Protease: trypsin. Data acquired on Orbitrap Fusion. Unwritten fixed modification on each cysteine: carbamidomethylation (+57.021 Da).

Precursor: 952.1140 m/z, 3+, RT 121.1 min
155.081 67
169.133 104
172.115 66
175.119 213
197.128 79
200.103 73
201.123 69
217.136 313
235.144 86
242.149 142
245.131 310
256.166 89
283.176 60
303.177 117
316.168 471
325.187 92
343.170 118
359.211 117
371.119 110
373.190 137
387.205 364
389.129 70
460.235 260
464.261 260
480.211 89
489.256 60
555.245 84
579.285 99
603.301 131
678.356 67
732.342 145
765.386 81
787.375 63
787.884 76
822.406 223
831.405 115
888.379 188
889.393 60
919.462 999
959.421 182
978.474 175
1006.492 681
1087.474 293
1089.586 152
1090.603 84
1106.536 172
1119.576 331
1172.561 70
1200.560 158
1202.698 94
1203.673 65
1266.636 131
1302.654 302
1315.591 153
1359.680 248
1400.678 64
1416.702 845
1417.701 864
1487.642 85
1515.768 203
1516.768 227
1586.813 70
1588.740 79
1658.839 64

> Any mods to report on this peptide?
None.

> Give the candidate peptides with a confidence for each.
  DARPDEGFAQIDGDTFLSPGSVDAAFR 99%

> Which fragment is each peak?
  175.119 y(1)
  464.261 y(4)
  579.285 y(5)
  678.356 y(6)
  765.386 y(7)
  822.406 y(8)
  919.462 y(9)
  460.235 y(9)++
  1006.492 y(10)
  1119.576 y(11)
  1266.636 y(12)
  343.170 b(3)
  555.245 b(5)
  888.379 b(8)
  959.421 b(9)
  480.211 b(9)++
  1087.474 b(10)
  1200.560 b(11)
  1315.591 b(12)
  1487.642 b(14)
  1172.561 a(11)
  389.129 internal DGDT
Probable co-eluting peptide: MIAAVGGPVQFVENWQR, 2+, precursor 951.49. Ions: b(2) 245.131, y(2) 303.177, b(3) 316.168, b(4) 387.205, y(3) 489.256, y(4) 603.301, y(5) 732.342, y(6) 831.405, y(7) 978.474, y(8) 1106.536, y(10) 1302.654, y(11) 1359.680, y(12) 1416.702, y(13) 1515.768